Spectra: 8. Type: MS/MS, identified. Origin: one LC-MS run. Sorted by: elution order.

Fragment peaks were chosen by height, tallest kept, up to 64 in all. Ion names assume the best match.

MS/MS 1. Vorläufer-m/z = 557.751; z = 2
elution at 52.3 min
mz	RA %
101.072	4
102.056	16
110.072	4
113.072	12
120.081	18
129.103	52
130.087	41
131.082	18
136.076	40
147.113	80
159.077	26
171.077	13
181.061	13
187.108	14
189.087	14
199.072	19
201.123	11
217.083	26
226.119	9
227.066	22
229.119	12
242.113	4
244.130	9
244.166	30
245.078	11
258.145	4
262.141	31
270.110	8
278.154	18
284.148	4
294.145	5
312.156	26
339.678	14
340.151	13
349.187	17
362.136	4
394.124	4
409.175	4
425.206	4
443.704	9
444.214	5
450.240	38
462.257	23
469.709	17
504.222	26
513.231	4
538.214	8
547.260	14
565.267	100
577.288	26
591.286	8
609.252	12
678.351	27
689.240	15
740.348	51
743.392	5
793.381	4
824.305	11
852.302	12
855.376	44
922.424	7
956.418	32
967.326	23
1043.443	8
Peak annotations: y1 (147.113), y2 (262.141), y4 (462.257), y5 (577.288), y6 (740.348), y7 (855.376), y8 (956.418), b2 (159.077), b5 (538.214), y1-H2O (129.103), y1-NH3 (130.087), y2-H2O (244.130), y8-H2O 2+ (469.709), y9-H2O 2+ (513.231), b3-H2O (242.113), a2 (131.082), internal DYD (394.124), imm Y (136.076)
Candidate sequences:
- ASTDYDLSDK (prob. 0.99)

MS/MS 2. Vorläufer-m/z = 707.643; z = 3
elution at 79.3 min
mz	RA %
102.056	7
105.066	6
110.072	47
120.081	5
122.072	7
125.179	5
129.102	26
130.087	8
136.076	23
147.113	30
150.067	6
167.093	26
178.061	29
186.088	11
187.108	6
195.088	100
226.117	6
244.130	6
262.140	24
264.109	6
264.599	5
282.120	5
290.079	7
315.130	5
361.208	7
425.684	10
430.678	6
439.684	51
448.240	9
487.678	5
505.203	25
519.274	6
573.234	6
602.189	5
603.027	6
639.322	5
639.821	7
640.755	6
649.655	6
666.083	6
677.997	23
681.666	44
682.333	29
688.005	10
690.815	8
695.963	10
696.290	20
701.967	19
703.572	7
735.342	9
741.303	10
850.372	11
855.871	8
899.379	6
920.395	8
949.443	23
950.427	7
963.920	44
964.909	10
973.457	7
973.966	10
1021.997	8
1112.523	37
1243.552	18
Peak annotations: y1 (147.113), y2 (262.140), y3 (361.208), y4 (448.240), y5 (519.274), y7 (735.342), y8 (850.372), y9 (949.443), y10 (1112.523), y11 (1243.552), y12 2+ (690.815), y15 2+ (855.871), y16 2+ (920.395), y17 2+ (963.920), b2 (195.088), b3 (282.120), b7 (741.303), b8 2+ (439.684), b9 2+ (505.203), y1-H2O (129.102), y1-NH3 (130.087), y2-H2O (244.130), b3-H2O (264.109), b8-H2O 2+ (430.678), a2 (167.093), precursor-NH3 3+ (701.967), internal SV (187.108), imm E (102.056), imm H (110.072), imm Y (136.076)
Candidate sequences:
- GHSEGIC(cam)HMYVDSEASVDK (prob. 0.99)

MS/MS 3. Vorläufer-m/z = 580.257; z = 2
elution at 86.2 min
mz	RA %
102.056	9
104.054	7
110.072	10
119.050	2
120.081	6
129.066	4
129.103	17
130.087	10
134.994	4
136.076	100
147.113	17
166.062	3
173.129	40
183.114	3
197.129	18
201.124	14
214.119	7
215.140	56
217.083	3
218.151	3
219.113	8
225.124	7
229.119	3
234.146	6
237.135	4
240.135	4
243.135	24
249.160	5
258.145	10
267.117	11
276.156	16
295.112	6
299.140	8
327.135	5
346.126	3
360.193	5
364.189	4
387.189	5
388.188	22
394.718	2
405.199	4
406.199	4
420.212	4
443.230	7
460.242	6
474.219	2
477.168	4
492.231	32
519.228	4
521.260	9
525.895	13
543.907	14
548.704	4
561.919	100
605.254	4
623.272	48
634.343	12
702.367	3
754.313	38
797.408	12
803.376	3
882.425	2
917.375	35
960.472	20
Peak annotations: y1 (147.113), y2 (276.156), y3 (405.199), y4 (492.231), y5 (623.272), y6 (754.313), y7 (917.375), b2 (243.135), b3 (406.199), y1-H2O (129.103), y1-NH3 (130.087), y2-H2O (258.145), y3-H2O (387.189), y4-H2O (474.219), b2-H2O (225.124), b3-H2O (388.188), b4-H2O (519.228), a1 (102.056), a2 (215.140), internal SE (217.083), internal YM-CO (267.117), internal YM (295.112), internal SEE (346.126), internal MSEE (477.168), imm M (104.054), imm Y (136.076)
Candidate sequences:
- ELYMMSEEK (prob. 0.99)

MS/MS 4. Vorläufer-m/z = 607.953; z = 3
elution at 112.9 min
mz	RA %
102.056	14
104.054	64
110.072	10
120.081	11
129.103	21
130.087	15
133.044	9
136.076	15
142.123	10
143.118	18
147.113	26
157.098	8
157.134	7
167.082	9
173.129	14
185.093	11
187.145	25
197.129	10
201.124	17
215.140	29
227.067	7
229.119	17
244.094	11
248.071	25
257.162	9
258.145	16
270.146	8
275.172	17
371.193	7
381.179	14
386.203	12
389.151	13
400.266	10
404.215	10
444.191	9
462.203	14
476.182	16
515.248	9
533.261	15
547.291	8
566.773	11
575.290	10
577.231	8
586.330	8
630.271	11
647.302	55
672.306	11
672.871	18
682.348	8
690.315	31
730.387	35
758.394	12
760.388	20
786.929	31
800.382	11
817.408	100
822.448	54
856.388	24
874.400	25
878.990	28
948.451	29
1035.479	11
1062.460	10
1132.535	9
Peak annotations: y1 (147.113), y2 (275.172), y3 (404.215), y4 (533.261), y5 (647.302), y6 (760.388), y7 (817.408), y8 (948.451), y9 (1035.479), y10 (1132.535), y10 2+ (566.773), b2 (215.140), b4 (462.203), b5 (575.290), b6 (690.315), b8 (874.400), b10 (1062.460), y1-H2O (129.103), y1-NH3 (130.087), y2-H2O (257.162), y2-NH3 (258.145), y3-H2O (386.203), y4-H2O (515.248), y5-NH3 (630.271), y7-NH3 (800.382), b2-H2O (197.129), b4-H2O (444.191), b6-H2O (672.306), b8-H2O (856.388), a2 (187.145), a5 (547.291), internal PS-CO (157.098), internal PS-H2O (167.082), internal PS (185.093), internal ID-CO (201.124), internal ID (229.119), internal NE (244.094), internal SC(cam) (248.071), internal C(cam)ID (389.151), internal SC(cam)ID (476.182), imm E (102.056), imm M (104.054), imm C(cam) (133.044)
Candidate sequences:
- LTSC(cam)IDPSMGLNEEQK (prob. 0.99)

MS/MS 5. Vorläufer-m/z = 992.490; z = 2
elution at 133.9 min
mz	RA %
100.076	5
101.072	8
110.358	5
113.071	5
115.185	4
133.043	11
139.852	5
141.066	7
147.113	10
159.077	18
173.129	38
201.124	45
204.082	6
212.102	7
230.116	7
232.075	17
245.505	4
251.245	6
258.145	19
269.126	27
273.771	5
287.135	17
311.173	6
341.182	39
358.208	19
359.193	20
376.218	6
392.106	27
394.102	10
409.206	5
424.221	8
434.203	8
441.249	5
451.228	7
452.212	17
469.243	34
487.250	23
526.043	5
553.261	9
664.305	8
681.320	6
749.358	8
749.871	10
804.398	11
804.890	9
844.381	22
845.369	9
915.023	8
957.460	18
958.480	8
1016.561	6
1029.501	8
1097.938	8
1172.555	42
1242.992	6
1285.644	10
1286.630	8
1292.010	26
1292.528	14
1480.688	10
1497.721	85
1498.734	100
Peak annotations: y1 (147.113), y3 (424.221), y4 (553.261), y5 (681.320), y6 (844.381), y7 (957.460), y10 (1172.555), y11 (1285.644), y13 (1497.721), y13 2+ (749.358), b2 (201.124), b3 (258.145), b4 (359.193), b5 (487.250), y13-NH3 (1480.688), y14-H2O 2+ (804.398), y14-NH3 2+ (804.890), b4-H2O (341.182), b5-H2O (469.243), b13-NH3 (1286.630), a2 (173.129), internal GT-H2O (141.066), internal GT (159.077), internal TQ-H2O (212.102), internal TQ (230.116), internal GTQ-H2O (269.126), internal GTQ (287.135), imm Q (101.072), y13 isotope (1498.734)
Candidate sequences:
- SLGTQPDLGSALYQENYK (prob. 0.99)

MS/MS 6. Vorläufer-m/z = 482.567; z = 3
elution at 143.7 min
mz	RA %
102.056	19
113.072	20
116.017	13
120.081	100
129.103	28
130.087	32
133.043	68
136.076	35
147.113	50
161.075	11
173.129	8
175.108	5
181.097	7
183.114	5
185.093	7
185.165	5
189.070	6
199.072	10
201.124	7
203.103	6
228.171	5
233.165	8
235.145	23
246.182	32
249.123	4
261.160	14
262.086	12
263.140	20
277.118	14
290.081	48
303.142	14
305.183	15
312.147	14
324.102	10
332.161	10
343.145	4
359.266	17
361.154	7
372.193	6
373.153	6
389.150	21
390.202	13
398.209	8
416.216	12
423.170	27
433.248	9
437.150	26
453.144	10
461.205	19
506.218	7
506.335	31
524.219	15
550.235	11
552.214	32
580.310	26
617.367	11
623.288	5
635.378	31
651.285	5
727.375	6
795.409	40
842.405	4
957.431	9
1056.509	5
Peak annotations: y1 (147.113), y2 (246.182), y3 (359.266), y4 (506.335), y5 (635.378), y6 (795.409), y6 2+ (398.209), b2 (263.140), b3 (423.170), b4 (552.214), b5 (651.285), y1-H2O (129.103), y1-NH3 (130.087), y2-H2O (228.171), y5-H2O (617.367), a2 (235.145), a4 (524.219), a5 (623.288), internal FL-CO (233.165), internal EF-CO (249.123), internal FL (261.160), internal C(cam)E-CO (262.086), internal EF (277.118), internal C(cam)E (290.081), internal YC(cam) (324.102), internal EFL-H2O (372.193), internal C(cam)EV (389.150), internal EFL (390.202), internal C(cam)EF (437.150), internal YC(cam)E (453.144), internal C(cam)EFL (550.235), imm E (102.056), imm F (120.081), imm C(cam) (133.043), imm Y (136.076)
Candidate sequences:
- VYC(cam)EVC(cam)EFLVK (prob. 0.99)

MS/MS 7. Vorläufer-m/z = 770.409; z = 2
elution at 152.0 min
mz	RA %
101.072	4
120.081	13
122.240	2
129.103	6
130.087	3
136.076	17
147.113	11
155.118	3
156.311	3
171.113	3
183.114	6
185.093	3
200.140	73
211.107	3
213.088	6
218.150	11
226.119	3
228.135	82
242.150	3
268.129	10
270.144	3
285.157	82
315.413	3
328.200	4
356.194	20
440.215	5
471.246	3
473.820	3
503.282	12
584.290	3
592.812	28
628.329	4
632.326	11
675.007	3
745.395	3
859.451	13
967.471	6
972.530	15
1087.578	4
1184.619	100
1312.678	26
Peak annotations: y1 (147.113), y2 (218.150), y5 (503.282), y6 (632.326), y8 (859.451), y9 (972.530), y10 (1087.578), y11 (1184.619), y11 2+ (592.812), y12 2+ (628.329), y13 (1312.678), b2 (228.135), b3 (285.157), b4 (356.194), y1-H2O (129.103), y1-NH3 (130.087), b2-NH3 (211.107), b3-NH3 (268.129), a2 (200.140), a4 (328.200), internal LG (171.113), internal PD-CO (185.093), internal PD (213.088), internal GAP (226.119), internal LGA (242.150), internal PDIN (440.215)
Candidate sequences:
- NLGAPDINIEGLDAK (prob. 0.99)

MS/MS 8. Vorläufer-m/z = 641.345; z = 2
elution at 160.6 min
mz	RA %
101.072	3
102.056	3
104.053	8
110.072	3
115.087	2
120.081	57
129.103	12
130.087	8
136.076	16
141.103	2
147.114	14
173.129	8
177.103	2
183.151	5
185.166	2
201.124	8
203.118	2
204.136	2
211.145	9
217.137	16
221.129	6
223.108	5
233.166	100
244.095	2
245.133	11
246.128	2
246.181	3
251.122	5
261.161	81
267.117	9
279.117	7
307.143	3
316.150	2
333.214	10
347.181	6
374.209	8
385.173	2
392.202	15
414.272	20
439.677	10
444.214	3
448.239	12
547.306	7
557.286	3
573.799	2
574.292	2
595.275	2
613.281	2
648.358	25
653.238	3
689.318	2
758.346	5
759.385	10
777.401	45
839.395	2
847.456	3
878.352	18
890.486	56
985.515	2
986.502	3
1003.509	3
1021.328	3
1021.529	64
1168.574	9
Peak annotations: y1 (147.114), y2 (246.181), y3 (333.214), y4 (448.239), y5 (547.306), y6 (648.358), y7 (777.401), y8 (890.486), y9 (1021.529), b2 (261.161), b3 (392.202), y1-H2O (129.103), y1-NH3 (130.087), y7-H2O (759.385), y9-H2O (1003.509), a2 (233.166), internal TV-CO (173.129), internal TV (201.124), internal ML-CO (217.137), internal ML (245.133), internal FM-CO (251.122), internal FM (279.117), internal TVD (316.150), imm E (102.056), imm M (104.053), imm F (120.081)
Candidate sequences:
- LFMLETVDSVK (prob. 0.99)

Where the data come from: The origin of the sample is Homo sapiens. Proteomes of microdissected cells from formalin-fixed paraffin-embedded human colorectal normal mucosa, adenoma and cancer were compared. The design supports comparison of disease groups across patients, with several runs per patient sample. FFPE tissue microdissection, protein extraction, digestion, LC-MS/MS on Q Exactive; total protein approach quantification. Conditions of this sample: material: colorectal tissue, microdissected cells (FFPE); clinical group: adenoma. The fragments were produced by HCD.